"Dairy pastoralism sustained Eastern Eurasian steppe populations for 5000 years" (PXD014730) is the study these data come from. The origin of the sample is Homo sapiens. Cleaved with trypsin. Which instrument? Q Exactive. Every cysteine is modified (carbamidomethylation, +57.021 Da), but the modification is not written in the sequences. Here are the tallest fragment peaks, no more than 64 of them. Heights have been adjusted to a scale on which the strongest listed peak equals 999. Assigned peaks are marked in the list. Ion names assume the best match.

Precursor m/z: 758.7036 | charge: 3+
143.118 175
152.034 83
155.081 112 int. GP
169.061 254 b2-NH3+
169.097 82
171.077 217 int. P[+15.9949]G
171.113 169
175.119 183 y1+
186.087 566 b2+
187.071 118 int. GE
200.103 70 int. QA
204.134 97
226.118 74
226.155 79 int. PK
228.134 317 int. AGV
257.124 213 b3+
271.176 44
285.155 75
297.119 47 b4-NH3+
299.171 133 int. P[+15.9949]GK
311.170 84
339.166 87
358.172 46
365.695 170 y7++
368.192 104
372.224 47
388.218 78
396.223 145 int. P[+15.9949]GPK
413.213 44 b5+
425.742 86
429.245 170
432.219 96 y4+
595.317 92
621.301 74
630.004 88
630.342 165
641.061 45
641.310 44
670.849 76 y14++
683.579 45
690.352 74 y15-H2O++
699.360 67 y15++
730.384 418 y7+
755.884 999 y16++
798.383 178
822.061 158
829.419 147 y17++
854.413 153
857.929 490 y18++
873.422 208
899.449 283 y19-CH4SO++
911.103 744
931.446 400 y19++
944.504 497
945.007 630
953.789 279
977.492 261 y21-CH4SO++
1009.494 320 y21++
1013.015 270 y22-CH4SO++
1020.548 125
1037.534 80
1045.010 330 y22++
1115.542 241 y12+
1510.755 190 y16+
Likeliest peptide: GQAGVM[+15.9949]GFP[+15.9949]GPKGAAGEP[+15.9949]GKAGER [75%]; other [25%]